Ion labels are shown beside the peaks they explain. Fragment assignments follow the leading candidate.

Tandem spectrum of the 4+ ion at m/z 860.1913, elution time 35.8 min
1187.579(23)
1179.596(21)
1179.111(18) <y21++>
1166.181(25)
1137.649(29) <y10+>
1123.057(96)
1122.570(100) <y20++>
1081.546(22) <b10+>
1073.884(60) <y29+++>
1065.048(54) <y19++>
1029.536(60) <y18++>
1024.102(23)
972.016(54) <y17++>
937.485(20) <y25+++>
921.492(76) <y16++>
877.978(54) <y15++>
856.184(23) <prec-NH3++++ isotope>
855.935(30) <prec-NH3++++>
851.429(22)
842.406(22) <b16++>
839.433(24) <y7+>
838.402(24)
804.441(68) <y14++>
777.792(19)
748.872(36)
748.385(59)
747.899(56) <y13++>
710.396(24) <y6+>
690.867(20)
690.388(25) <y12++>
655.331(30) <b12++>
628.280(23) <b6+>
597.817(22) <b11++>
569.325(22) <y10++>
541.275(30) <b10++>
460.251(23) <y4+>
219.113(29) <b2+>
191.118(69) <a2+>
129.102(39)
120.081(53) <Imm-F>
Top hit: AFSGQHPKDIIDADTSFIDEIGLKEHLSPTR (confident, 99%)
Mods: none; Mass error: +2.8 ppm; Backbone bonds with an ion: 16 of 30; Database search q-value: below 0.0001; From protein: Fe-S metabolism associated SufE (Celly_1517, F0R9K9); Protein positions: 87-117; Species: Cellulophaga lytica

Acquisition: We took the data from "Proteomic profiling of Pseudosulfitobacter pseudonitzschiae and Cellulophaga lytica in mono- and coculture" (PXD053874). The study covers Cellulophaga lytica and Pseudosulfitobacter pseudonitzschiae. Sample conditions: material: cells from agar colonies; medium: RMAR agar (1.2% agar). Digestion protease: trypsin. MS2 spectra: HCD, acquired on Orbitrap Exploris 480.